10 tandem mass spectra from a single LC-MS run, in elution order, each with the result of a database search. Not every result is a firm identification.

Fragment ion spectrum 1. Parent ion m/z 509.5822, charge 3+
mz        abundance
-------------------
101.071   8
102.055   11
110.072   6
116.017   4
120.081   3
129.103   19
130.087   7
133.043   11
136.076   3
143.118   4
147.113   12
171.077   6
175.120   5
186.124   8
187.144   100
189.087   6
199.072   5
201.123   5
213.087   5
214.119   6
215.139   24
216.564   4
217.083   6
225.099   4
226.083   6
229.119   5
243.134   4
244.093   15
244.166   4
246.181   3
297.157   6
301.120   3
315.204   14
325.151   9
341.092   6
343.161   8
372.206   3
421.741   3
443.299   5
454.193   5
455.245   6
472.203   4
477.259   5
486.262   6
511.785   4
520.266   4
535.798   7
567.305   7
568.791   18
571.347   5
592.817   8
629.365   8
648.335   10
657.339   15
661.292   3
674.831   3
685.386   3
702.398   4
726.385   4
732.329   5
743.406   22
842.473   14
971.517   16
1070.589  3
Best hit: ESC[Carbamidomethyl]QISHNPDIVK
Probability correct: 90%
Interpreted peaks: y_1-H2O = 129.103, y_1 = 147.113, a_1 = 102.055, immonium C(cam) = 133.043, immonium Q = 101.071, y_1-NH3 = 130.087, y_10-NH3++ = 567.305, a_2 = 189.087, y_8++ = 455.245, immonium H = 110.072, b_2 = 217.083, y_5 = 571.347, b_2-H2O = 199.072, y_9++ = 511.785, y_6 = 685.386, y_2 = 246.181
Apparently also in the isolation window: TLENVEVNGEKPAK [z=3] - b_2 = 215.139, y_3 = 315.204, y_4 = 443.299, y_6 = 629.365, y_7 = 743.406, y_8 = 842.473, y_9 = 971.517, y_10 = 1070.589

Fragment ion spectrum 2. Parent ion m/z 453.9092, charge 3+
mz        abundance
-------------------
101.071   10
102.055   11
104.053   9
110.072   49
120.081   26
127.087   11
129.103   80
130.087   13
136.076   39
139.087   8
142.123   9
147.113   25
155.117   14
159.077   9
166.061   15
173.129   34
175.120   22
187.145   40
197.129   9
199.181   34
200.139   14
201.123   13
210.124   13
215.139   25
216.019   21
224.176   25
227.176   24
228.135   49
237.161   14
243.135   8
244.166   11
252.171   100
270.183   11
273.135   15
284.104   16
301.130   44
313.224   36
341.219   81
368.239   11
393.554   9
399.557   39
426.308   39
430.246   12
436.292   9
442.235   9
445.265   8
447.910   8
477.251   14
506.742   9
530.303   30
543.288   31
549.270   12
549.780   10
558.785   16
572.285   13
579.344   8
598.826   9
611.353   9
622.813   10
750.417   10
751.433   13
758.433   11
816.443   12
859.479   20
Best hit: YHSLTGGRPFPK
Probability correct: 98%
Interpreted peaks: y_1-H2O = 129.103, immonium H = 110.072, b_2 = 301.130, immonium Y = 136.076, y_11+++ = 399.557, y_10++ = 530.303, immonium F = 120.081, y_1 = 147.113, y_8 = 859.479, b_10++ = 558.785, a_2 = 273.135, y_1-NH3 = 130.087, y_8++ = 430.246, y_2 = 244.166, y_7 = 758.433, b_10-H2O++ = 549.780, y_11++ = 598.826, prec-H2O+++ = 447.910

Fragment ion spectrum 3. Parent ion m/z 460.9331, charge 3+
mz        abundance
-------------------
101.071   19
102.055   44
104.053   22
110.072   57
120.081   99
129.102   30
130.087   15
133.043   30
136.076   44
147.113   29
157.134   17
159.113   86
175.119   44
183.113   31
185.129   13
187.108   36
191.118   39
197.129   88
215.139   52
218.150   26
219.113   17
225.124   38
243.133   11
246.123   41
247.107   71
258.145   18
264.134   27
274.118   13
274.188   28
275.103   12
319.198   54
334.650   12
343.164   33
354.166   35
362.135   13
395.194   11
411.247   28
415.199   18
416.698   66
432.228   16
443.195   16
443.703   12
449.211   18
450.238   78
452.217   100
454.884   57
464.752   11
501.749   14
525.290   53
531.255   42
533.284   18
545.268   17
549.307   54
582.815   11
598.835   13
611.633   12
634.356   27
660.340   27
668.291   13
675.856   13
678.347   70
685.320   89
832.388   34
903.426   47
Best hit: IAIQHLDKISDK
Probability correct: 90%
Interpreted peaks: immonium H = 110.072, y_1-H2O = 129.102, y_1 = 147.113, y_11++ = 634.356, immonium Q = 101.071, y_9-H2O++ = 533.284, a_2 = 157.134, y_1-NH3 = 130.087, y_10++ = 598.835, b_2 = 185.129
Apparently also in the isolation window: QYSVAFC[Carbamidomethyl]NHVR [z=3] - y_1 = 175.119, y_2 = 274.188, y_3 = 411.247, y_4 = 525.290, y_5 = 685.320, y_6 = 832.388, y_7 = 903.426

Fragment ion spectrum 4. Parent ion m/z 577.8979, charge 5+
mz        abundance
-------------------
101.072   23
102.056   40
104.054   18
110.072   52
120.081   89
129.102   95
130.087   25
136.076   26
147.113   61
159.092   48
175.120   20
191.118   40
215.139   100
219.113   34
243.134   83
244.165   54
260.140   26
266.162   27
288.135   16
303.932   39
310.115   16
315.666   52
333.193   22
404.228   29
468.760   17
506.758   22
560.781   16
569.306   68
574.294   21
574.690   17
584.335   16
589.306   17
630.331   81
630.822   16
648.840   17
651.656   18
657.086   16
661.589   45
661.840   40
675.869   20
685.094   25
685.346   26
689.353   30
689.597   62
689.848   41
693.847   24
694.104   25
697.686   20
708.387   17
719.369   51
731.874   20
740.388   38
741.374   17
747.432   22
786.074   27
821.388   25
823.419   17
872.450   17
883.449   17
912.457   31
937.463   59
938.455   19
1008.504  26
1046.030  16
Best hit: IETWHKPDLGTQENVHKLEPEAWK
Probability correct: 99%
Interpreted peaks: a_2 = 215.139, y_1-H2O = 129.102, b_2 = 243.134, y_5 = 630.331, y_9++ = 569.306, y_1 = 147.113, y_5++ = 315.666, immonium H = 110.072, immonium W = 159.092, immonium E = 102.056, y_12++ = 740.388, y_3 = 404.228, y_20+++ = 786.074, y_1-NH3 = 130.087, immonium Q = 101.072, y_2 = 333.193, prec-H2O^5 = 574.294, y_18+++ = 697.686, y_11++ = 675.869, y_12-NH3++ = 731.874, b_10++ = 589.306, y_7 = 872.450, y_15++ = 883.449, y_18++ = 1046.030, b_11-H2O++ = 630.822

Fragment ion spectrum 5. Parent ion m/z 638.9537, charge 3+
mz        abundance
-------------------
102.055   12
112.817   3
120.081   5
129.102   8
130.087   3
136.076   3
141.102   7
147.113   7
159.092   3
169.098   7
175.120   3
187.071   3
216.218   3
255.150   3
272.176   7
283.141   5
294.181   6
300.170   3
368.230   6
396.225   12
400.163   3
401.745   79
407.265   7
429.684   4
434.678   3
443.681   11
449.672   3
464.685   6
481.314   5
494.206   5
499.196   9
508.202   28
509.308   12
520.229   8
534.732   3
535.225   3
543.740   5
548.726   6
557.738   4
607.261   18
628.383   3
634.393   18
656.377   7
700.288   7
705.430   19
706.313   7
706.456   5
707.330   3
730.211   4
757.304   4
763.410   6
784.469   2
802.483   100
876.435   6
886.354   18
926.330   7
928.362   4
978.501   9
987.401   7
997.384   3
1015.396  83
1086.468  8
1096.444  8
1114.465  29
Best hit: C[Carbamidomethyl]DSHDDPVLGLVSGQC[Carbamidomethyl]R
Probability correct: 90%
Interpreted peaks: y_5 = 607.261, y_4 = 520.229, b_10 = 1096.444, b_8 = 926.330, b_10++ = 548.726, y_8 = 876.435, b_6 = 730.211, y_1 = 175.120

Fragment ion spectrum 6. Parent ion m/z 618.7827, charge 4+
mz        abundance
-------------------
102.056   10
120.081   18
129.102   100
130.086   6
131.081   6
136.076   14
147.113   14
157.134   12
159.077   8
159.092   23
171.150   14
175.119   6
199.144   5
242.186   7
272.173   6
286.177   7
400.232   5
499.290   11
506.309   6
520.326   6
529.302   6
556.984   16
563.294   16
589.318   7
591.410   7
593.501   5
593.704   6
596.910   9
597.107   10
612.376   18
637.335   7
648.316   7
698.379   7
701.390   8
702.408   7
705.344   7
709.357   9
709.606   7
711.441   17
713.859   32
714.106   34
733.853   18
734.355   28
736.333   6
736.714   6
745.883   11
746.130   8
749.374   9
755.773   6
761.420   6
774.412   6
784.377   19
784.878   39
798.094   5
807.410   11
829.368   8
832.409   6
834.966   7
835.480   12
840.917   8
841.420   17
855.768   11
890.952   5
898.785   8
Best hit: GTWEKPGDAAPMGYDFWYQPR
Probability correct: 90%
Interpreted peaks: immonium W = 159.092, immonium F = 120.081, y_4 = 563.294, immonium Y = 136.076, immonium E = 102.056, y_5 = 749.374, b_2 = 159.077, y_2 = 272.173, y_1 = 175.119, a_2 = 131.081, y_3 = 400.232

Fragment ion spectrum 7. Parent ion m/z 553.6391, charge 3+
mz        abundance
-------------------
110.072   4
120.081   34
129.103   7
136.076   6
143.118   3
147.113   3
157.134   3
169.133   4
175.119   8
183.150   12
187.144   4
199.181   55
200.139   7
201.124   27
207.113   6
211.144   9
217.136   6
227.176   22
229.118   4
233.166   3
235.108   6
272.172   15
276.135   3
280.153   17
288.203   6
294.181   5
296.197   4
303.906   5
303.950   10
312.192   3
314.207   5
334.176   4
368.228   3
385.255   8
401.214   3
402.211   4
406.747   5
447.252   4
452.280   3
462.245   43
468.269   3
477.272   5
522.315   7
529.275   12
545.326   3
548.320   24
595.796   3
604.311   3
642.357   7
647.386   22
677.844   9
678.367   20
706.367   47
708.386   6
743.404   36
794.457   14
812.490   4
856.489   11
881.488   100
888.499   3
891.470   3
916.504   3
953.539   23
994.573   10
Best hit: RSAFPFPITLQEPR
Probability correct: 99%
Interpreted peaks: b_6 = 706.367, b_4 = 462.245, y_6 = 743.404, immonium F = 120.081, y_8 = 953.539, a_6 = 678.367, b_5++ = 280.153, y_2 = 272.172, y_4 = 529.275, y_7 = 856.489, y_1 = 175.119, y_5 = 642.357, y_12++ = 708.386, internal PIT-H2O = 294.181, y_8++ = 477.272, b_7++ = 402.211, b_8 = 916.504, internal PIT = 312.192, y_8-H2O++ = 468.269, y_3 = 401.214
Apparently also in the isolation window: ILSFVYPIR [z=2] - b_2 = 227.176, y_2 = 288.203, b_3 = 314.207, y_3 = 385.255, y_4 = 548.320, y_5 = 647.386, y_6 = 794.457, y_7 = 881.488, y_8 = 994.573

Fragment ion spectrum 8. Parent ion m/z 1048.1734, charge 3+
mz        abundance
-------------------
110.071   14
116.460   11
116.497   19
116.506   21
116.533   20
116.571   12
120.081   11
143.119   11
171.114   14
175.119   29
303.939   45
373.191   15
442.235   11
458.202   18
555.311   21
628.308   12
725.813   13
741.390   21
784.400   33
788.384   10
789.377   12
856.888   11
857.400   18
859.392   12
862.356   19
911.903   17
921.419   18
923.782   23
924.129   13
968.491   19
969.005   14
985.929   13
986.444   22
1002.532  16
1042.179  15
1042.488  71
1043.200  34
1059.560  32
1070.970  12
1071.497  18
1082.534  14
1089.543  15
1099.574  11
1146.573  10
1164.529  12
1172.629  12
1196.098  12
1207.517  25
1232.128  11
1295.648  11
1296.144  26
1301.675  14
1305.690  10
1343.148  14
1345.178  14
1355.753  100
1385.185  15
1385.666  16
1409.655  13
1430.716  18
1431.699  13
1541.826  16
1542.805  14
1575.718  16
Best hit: REGDVAAC[Carbamidomethyl]YANPSLAHEELGWTAALGLDR
Probability correct: 90%
Interpreted peaks: b_19++ = 1042.488, y_14++ = 784.400, y_10 = 1059.560, y_1 = 175.119, b_11 = 1207.517, y_18++ = 968.491, b_17++ = 921.419, b_4 = 458.202, y_13 = 1430.716, y_9 = 1002.532, b_15 = 1575.718, prec-H2O+++ = 1042.179, immonium H = 110.071, y_25++ = 1343.148, y_12 = 1301.675, b_18++ = 985.929, b_20++ = 1070.970, y_11 = 1172.629, b_6 = 628.308, b_16++ = 856.888, y_4-H2O = 442.235
Apparently also in the isolation window: LLEQAWPLSEAQVQASVVK [z=2] - b_5 = 555.311, b_6 = 741.390, y_13 = 1355.753, y_14 = 1541.826

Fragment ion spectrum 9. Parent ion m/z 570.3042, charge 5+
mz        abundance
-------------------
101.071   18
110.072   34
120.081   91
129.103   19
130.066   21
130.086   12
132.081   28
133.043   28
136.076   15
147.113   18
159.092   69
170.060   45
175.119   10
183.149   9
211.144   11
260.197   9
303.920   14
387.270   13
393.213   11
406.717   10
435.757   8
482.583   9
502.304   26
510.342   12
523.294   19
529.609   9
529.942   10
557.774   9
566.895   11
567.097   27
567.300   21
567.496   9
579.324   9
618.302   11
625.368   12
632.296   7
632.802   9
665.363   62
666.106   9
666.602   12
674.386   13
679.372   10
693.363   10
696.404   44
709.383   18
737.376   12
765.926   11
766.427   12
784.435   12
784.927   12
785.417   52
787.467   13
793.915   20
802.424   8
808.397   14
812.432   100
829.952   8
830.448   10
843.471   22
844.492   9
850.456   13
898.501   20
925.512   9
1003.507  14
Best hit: WSTIDRWPTHPLLIQC[Carbamidomethyl]FADHILK
Probability correct: 90%
Interpreted peaks: immonium F = 120.081, immonium W = 159.092, y_6 = 696.404, immonium H = 110.072, immonium C(cam) = 133.043, prec-NH3^5 iso1 = 567.097, y_7 = 843.471, prec-NH3^5 iso2 = 567.300, b_13-NH3++ = 793.915, y_13+++ = 523.294, y_1-H2O = 129.103, immonium Q = 101.071, y_1 = 147.113, y_8 = 1003.507, b_14-NH3++ = 850.456, y_4 = 510.342, y_5 = 625.368, y_1-NH3 = 130.086, y_13++ = 784.435, prec-NH3^5 = 566.895, y_11++ = 679.372, prec-NH3^5 iso3 = 567.496, y_9-NH3++ = 557.774, y_2 = 260.197, b_10-NH3++ iso1 = 632.802, b_13++ = 802.424, b_10-NH3++ = 632.296

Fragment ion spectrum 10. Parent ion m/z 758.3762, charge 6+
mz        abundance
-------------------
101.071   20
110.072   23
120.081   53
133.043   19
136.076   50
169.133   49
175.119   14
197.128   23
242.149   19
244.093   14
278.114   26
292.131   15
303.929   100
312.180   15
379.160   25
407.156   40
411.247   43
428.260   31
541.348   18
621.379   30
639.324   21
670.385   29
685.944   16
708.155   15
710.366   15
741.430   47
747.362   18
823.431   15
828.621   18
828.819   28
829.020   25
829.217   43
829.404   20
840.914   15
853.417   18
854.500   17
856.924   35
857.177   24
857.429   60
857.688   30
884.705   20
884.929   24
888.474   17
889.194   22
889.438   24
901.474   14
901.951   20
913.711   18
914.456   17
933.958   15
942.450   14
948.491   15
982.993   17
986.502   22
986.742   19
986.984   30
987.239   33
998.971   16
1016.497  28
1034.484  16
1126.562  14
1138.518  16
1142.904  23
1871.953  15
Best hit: YGGEPVGSFVQPC[Carbamidomethyl]LRPLMPAIAHALFMDITHDNEC[Carbamidomethyl]PIVHR
Probability correct: 60%
Not ruled out: something else [40%]
Interpreted peaks: immonium F = 120.081, immonium Y = 136.076, y_3 = 411.247, b_4 = 407.156, y_5 = 621.379, b_3 = 278.114, a_4 = 379.160, immonium H = 110.072, immonium Q = 101.071, immonium C(cam) = 133.043, y_16++ = 998.971, y_17++ = 1034.484, internal GSF = 292.131, y_2 = 312.180, b_21-H2O++ = 1126.562, y_1 = 175.119, internal GGE = 244.093

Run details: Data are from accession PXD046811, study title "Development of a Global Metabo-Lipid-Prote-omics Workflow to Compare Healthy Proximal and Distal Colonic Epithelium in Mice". The sample derives from Mus musculus. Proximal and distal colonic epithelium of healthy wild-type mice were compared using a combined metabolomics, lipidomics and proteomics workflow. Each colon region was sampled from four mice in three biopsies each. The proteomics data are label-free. Recorded for this sample: genotype: wild type; health: healthy. The protease here was trypsin. Spectra were recorded on Q Exactive HF-X using HCD fragmentation.